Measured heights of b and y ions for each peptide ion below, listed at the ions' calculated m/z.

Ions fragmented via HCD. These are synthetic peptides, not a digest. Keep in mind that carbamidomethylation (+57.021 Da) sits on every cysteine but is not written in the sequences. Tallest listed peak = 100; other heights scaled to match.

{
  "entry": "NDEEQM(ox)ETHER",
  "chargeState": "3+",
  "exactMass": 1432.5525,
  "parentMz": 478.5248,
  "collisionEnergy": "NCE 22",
  "peak_list": [[175.119, 2, "y1"], [230.077, 37, "b2"], [271.638, 3, "y4^2+"], [304.162, 3, "y2"], [336.159, 4, "y5^2+"], [359.120, 8, "b3"], [409.677, 17, "y6^2+"], [441.220, 2, "y3"], [473.706, 29, "y7^2+"], [488.162, 3, "b4"], [538.227, 49, "y8^2+"], [542.268, 4, "y4"], [602.749, 100, "y9^2+"], [660.262, 61, "y10^2+"], [818.346, 1, "y6"]]
}

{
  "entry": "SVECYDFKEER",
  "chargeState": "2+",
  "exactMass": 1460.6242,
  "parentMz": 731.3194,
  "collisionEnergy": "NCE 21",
  "peak_list": [[175.119, 10, "y1"], [187.108, 21, "b2"], [304.162, 36, "y2"], [316.150, 8, "b3"], [433.204, 10, "y3"], [476.181, 6, "b4"], [561.299, 9, "y4"], [573.748, 34, "y8^2+"], [638.269, 100, "y9^2+"], [639.244, 4, "b5"], [687.803, 7, "y10^2+"], [708.367, 21, "y5"], [754.271, 15, "b6"], [823.394, 22, "y6"], [901.340, 4, "b7"], [986.458, 20, "y7"], [1029.435, 3, "b8"], [1146.488, 18, "y8"], [1158.477, 20, "b9"], [1275.531, 22, "y9"], [1287.520, 7, "b10"]]
}

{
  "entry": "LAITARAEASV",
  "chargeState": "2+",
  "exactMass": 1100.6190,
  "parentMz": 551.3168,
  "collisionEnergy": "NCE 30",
  "peak_list": [[118.086, 32, "y1"], [185.128, 70, "b2"], [205.118, 47, "y2"], [276.155, 5, "y3"], [298.213, 8, "b3"], [399.260, 5, "b4"], [449.261, 4, "b9^2+"], [459.256, 6, "y9^2+"], [494.775, 8, "y10^2+"], [626.398, 5, "b6"], [632.336, 9, "y6"], [703.373, 32, "y7"], [804.421, 100, "y8"], [826.478, 23, "b8"], [897.515, 35, "b9"], [917.505, 82, "y9"], [984.547, 17, "b10"], [988.542, 36, "y10"]]
}

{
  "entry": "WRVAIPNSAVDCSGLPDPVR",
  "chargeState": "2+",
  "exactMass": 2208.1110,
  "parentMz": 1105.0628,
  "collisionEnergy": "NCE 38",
  "peak_list": [[175.119, 23, "y1"], [343.188, 7, "b2"], [371.240, 100, "y3"], [513.293, 6, "b4"], [626.377, 6, "b5"], [1000.488, 12, "y9"], [1209.637, 13, "b11"], [1583.748, 6, "y15"], [1767.869, 1, "y17"], [1838.885, 3, "b17"]]
}

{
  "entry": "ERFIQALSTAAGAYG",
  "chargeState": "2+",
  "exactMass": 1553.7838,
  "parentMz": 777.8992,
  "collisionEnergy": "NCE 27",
  "peak_list": [[239.103, 100, "y2"], [310.140, 7, "y3"], [367.161, 8, "y4"], [429.745, 16, "b7^2+"], [433.219, 3, "b3"], [438.198, 9, "y5"], [473.261, 5, "b8^2+"], [509.235, 4, "y6"], [523.785, 3, "b9^2+"], [546.303, 11, "b4"], [559.304, 13, "b10^2+"], [594.822, 21, "b11^2+"], [610.283, 2, "y7"], [623.333, 36, "b12^2+"], [658.852, 15, "b13^2+"], [674.362, 25, "b5"], [697.315, 3, "y8"], [745.399, 20, "b6"], [810.399, 2, "y9"], [858.483, 45, "b7"], [945.515, 14, "b8"], [1046.563, 14, "b9"], [1117.600, 25, "b10"], [1188.637, 29, "b11"], [1245.659, 20, "b12"], [1316.696, 76, "b13"]]
}

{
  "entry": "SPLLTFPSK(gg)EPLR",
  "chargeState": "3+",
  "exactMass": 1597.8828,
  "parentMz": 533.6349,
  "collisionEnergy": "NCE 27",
  "peak_list": [[175.119, 9, "y1"], [185.092, 20, "b2"], [193.132, 4, "y3^2+"], [288.203, 3, "y2"], [298.176, 21, "b3"], [385.256, 40, "y3"], [411.260, 10, "b4"], [470.764, 100, "y7^2+"], [512.308, 11, "b5"], [514.298, 34, "y4"], [544.298, 31, "y8^2+"], [594.822, 18, "y9^2+"], [607.824, 2, "b10^2+"], [651.364, 24, "y10^2+"], [659.376, 10, "b6"], [707.906, 20, "y11^2+"], [756.429, 18, "b7"], [843.461, 12, "b8"], [940.521, 37, "y7"], [1087.589, 5, "y8"], [1188.637, 3, "y9"]]
}

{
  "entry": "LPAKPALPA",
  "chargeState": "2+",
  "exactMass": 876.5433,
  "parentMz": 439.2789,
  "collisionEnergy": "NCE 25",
  "peak_list": [[187.108, 95, "y2"], [211.144, 6, "b2"], [282.181, 4, "b3"], [300.192, 1, "y3"], [346.229, 2, "b7^2+"], [382.737, 100, "y8^2+"], [394.755, 8, "b8^2+"], [410.276, 6, "b4"], [468.282, 3, "y5"], [578.366, 19, "b6"], [596.377, 2, "y6"], [667.414, 17, "y7"], [691.450, 75, "b7"], [764.466, 17, "y8"]]
}

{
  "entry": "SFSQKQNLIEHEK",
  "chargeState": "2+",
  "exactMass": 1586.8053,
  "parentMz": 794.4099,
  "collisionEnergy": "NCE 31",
  "peak_list": [[147.113, 6, "y1"], [235.108, 82, "b2"], [276.155, 29, "y2"], [322.140, 24, "b3"], [413.214, 88, "y3"], [450.198, 12, "b4"], [542.257, 76, "y4"], [569.814, 24, "y9^2+"], [578.293, 12, "b5"], [633.844, 12, "y10^2+"], [655.341, 41, "y5"], [656.836, 29, "b11^2+"], [677.360, 100, "y11^2+"], [706.352, 29, "b6"], [721.357, 47, "b12^2+"], [750.894, 18, "y12^2+"], [768.425, 24, "y6"], [820.395, 18, "b7"], [882.468, 65, "y7"], [933.479, 24, "b8"], [1010.527, 82, "y8"], [1046.563, 24, "b9"], [1138.621, 71, "y9"], [1175.605, 24, "b10"], [1266.680, 12, "y10"], [1312.664, 18, "b11"], [1353.712, 41, "y11"]]
}